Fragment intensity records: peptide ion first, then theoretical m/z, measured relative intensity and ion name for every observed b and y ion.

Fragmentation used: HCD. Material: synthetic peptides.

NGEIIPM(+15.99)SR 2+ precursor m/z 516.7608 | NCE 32
172.07 = 38 "b2"
175.12 = 2 "y1"
253.62 = 8 "y4^2"
262.15 = 2 "y2"
301.11 = 70 "b3"
310.17 = 1 "y5^2"
409.19 = 2 "y3"
414.20 = 18 "b4"
506.24 = 100 "y4"
619.32 = 45 "y5"
732.41 = 45 "y6"
861.45 = 6 "y7"
918.47 = 3 "y8"

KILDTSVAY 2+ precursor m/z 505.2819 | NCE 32
182.08 = 100 "y1"
253.12 = 39 "y2"
355.27 = 5 "b3"
470.30 = 7 "b4"
571.34 = 4 "b5"
658.38 = 29 "b6"
757.45 = 33 "b7"
768.38 = 2 "y7"
828.48 = 17 "b8"

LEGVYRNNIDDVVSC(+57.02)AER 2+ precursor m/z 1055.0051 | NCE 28
175.12 = 25 "y1"
300.16 = 2 "b3"
375.20 = 2 "y3"
535.23 = 3 "y4"
622.26 = 8 "y5"
718.39 = 2 "b6"
721.33 = 3 "y6"
744.38 = 2 "b13^2"
774.37 = 3 "y13^2"
820.40 = 76 "y7"
933.94 = 100 "y16^2"
935.43 = 74 "y8"
1050.45 = 8 "y9"
1163.54 = 2 "y10"
1174.59 = 62 "b10"
1289.61 = 53 "b11"
1391.62 = 4 "y12"
1487.75 = 4 "b13"
1934.89 = 3 "b17"

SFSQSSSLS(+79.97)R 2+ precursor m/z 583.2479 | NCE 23
175.12 = 5 "y1"
235.11 = 73 "b2"
322.14 = 20 "b3"
342.12 = 9 "y2"
422.68 = 3 "y7^2"
450.20 = 15 "b4"
455.20 = 3 "y3"
466.20 = 57 "y8^2"
537.23 = 16 "b5"
539.73 = 8 "y9^2"
542.23 = 14 "y4"
624.26 = 3 "b6"
629.27 = 32 "y5"
716.30 = 73 "y6"
844.36 = 10 "y7"
931.39 = 100 "y8"

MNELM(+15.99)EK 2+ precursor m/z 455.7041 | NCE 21
147.11 = 5 "y1"
246.09 = 44 "b2"
276.16 = 6 "y2"
375.13 = 16 "b3"
390.18 = 7 "y6^2"
423.19 = 27 "y3"
488.22 = 2 "b4"
536.27 = 31 "y4"
635.25 = 2 "b5"
665.32 = 81 "y5"
764.30 = 1 "b6"
779.36 = 100 "y6"

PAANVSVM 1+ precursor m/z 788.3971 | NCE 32
150.06 = 3 "y1"
169.10 = 24 "b2"
240.13 = 37 "b3"
249.13 = 3 "y2"
336.16 = 3 "y3"
354.18 = 100 "b4"
435.23 = 2 "y4"
453.25 = 45 "b5"
540.28 = 15 "b6"
639.35 = 3 "b7"

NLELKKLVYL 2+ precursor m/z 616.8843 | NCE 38
132.10 = 17 "y1"
228.13 = 100 "b2"
295.17 = 94 "y2"
357.18 = 68 "b3"
394.23 = 2 "y3"
420.27 = 6 "b7^2"
438.80 = 3 "y7^2"
469.81 = 1 "b8^2"
470.26 = 12 "b4"
503.32 = 4 "y8^2"
559.86 = 4 "y9^2"
598.36 = 4 "b5"
635.41 = 14 "y5"
726.45 = 12 "b6"
763.51 = 14 "y6"
839.53 = 18 "b7"
876.59 = 7 "y7"
938.60 = 13 "b8"
1005.63 = 7 "y8"

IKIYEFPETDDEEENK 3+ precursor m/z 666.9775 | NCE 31
147.11 = 28 "y1"
242.19 = 43 "b2"
261.16 = 77 "y2"
324.19 = 3 "b5^2"
355.27 = 24 "b3"
390.20 = 31 "y3"
397.73 = 6 "b6^2"
446.25 = 4 "b7^2"
490.20 = 5 "y8^2"
518.33 = 6 "b4"
519.24 = 36 "y4"
561.30 = 2 "b9^2"
603.24 = 87 "y10^2"
647.38 = 33 "b5"
648.28 = 43 "y5"
676.78 = 11 "y11^2"
763.31 = 68 "y6"
794.44 = 97 "b6"
878.34 = 71 "y7"
891.50 = 2 "b7"
979.39 = 100 "y8"
1020.54 = 18 "b8"
1108.43 = 33 "y9"
1121.59 = 2 "b9"
1205.48 = 33 "y10"
1352.55 = 4 "y11"
1644.65 = 2 "y13"

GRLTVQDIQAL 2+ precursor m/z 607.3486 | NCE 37
132.10 = 14 "y1"
203.14 = 11 "y2"
214.13 = 2 "b2"
328.20 = 3 "b6^2"
331.20 = 1 "y3"
385.71 = 6 "b7^2"
428.26 = 6 "b4"
442.25 = 1 "b8^2"
527.33 = 12 "b5"
541.80 = 2 "b10^2"
655.39 = 12 "b6"
770.42 = 100 "b7"
883.50 = 17 "b8"
1011.56 = 11 "b9"
1082.60 = 2 "b10"

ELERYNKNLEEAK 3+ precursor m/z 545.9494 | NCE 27
147.11 = 18 "y1"
218.15 = 38 "y2"
243.13 = 10 "b2"
295.16 = 3 "y5^2"
347.19 = 14 "y3"
372.18 = 2 "b3"
416.23 = 1 "y7^2"
467.24 = 2 "b7^2"
473.25 = 7 "y8^2"
476.24 = 53 "y4"
524.26 = 2 "b8^2"
528.28 = 7 "b4"
554.79 = 10 "y9^2"
589.32 = 45 "y5"
632.84 = 37 "y10^2"
645.33 = 6 "b10^2"
697.36 = 100 "y11^2"
703.36 = 71 "y6"
709.85 = 3 "b11^2"
745.37 = 3 "b12^2"
753.90 = 21 "y12^2"
933.48 = 2 "b7"
945.50 = 5 "y8"
1047.52 = 2 "b8"
1108.56 = 3 "y9"

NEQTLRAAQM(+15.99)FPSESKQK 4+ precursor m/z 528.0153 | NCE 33
147.11 = 10 "y1"
244.09 = 16 "b2"
245.65 = 4 "y4^2"
275.17 = 5 "y2"
353.69 = 2 "y6^2"
371.70 = 2 "b6^2"
372.15 = 5 "b3"
402.22 = 47 "y7^2"
403.27 = 3 "y3"
407.21 = 2 "b7^2"
409.20 = 2 "y10^3"
442.73 = 5 "b8^2"
475.75 = 9 "y8^2"
490.30 = 11 "y4"
506.76 = 13 "b9^2"
508.59 = 3 "y13^3"
546.29 = 4 "y14^3"
549.27 = 7 "y9^2"
579.97 = 9 "y15^3"
613.30 = 4 "y10^2"
619.34 = 10 "y5"
648.82 = 2 "y11^2"
665.67 = 2 "y17^3"
706.37 = 24 "y6"
742.38 = 2 "b6"
762.39 = 3 "y13^2"
803.43 = 100 "y7"
818.93 = 4 "y14^2"
869.45 = 4 "y15^2"
884.46 = 4 "b8"
950.49 = 11 "y8"
1012.52 = 2 "b9"
1097.53 = 2 "y9"

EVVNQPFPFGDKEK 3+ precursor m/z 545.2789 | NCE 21
229.12 = 9 "b2"
288.65 = 2 "y5^2"
410.71 = 23 "y7^2"
484.25 = 5 "y8^2"
532.77 = 100 "y9^2"
570.29 = 9 "b5"
576.30 = 2 "y5"
596.80 = 21 "y10^2"
653.82 = 99 "y11^2"
667.34 = 5 "b6"
703.36 = 72 "y12^2"
723.37 = 2 "y6"
752.89 = 3 "y13^2"
814.41 = 2 "b7"
820.42 = 39 "y7"
1064.54 = 8 "y9"

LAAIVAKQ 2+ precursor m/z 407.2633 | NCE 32
147.08 = 43 "y1"
185.13 = 100 "b2"
256.17 = 41 "b3"
275.17 = 52 "y2"
346.21 = 39 "y3"
369.25 = 5 "b4"
445.28 = 39 "y4"
558.36 = 10 "y5"
629.40 = 22 "y6"
700.44 = 9 "y7"